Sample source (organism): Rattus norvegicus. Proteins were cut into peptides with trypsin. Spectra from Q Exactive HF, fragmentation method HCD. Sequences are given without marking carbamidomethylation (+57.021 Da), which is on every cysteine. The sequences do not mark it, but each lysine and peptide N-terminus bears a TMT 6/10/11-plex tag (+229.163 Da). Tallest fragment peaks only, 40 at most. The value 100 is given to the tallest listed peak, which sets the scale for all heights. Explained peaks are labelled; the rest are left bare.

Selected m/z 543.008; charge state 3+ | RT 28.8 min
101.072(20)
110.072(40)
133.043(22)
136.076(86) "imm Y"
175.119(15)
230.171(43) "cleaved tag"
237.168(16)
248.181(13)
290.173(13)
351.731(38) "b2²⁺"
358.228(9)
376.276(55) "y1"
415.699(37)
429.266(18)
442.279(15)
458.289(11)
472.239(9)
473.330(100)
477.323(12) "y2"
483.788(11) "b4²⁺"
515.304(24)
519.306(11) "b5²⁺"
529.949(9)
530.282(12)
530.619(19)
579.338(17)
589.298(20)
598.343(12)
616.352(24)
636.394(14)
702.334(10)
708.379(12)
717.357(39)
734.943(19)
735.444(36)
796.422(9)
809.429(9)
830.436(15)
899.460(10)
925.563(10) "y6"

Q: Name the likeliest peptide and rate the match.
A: KDYTALTK
ID confidence: 0.99

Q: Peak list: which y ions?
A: y1, y2 and y6.